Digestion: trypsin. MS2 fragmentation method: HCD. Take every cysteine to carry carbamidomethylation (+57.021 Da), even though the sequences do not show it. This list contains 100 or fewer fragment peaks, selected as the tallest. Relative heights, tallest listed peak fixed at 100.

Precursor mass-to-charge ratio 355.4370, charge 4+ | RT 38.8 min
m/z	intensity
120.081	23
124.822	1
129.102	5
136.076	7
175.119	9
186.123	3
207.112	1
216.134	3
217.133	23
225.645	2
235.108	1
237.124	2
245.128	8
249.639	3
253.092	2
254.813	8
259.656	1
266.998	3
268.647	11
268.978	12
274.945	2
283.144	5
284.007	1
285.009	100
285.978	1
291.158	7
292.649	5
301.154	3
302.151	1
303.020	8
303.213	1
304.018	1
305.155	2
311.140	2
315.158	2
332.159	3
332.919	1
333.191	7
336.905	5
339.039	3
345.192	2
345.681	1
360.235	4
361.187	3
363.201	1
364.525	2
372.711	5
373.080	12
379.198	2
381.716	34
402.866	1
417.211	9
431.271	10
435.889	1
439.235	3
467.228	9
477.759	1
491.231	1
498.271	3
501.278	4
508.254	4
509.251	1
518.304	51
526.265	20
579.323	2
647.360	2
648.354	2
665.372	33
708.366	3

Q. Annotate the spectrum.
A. 175.119 [y1]; 303.213 [y2]; 360.235 [y3]; 431.271 [y4]; 518.304 [y5]; 259.656 [y5²⁺]; 665.372 [y6]; 333.191 [y6²⁺]; 381.716 [y7²⁺]; 254.813 [y7³⁺]; 216.134 [b2]; 379.198 [b3]; 526.265 [b4]; 501.278 [y5-NH3]; 647.360 [y6-H2O]; 372.711 [y7-H2O²⁺]; 361.187 [b3-H2O]; 508.254 [b4-H2O]; 498.271 [a4]; 186.123 [GK internal]; 207.112 [FS-CO internal]; 217.133 [PF-CO internal]; 235.108 [FS internal]; 245.128 [PF internal]; 283.144 [YF-CO internal]; 311.140 [YF internal]; 332.159 [PFS internal]; 439.235 [KYF internal]; 120.081 [F immonium]; 136.076 [Y immonium]

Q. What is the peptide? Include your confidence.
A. SKYFMPFSAGKR, 99%

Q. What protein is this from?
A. Cytochrome P450 2C9 (CYP2C9, P11712), residues 422 to 433.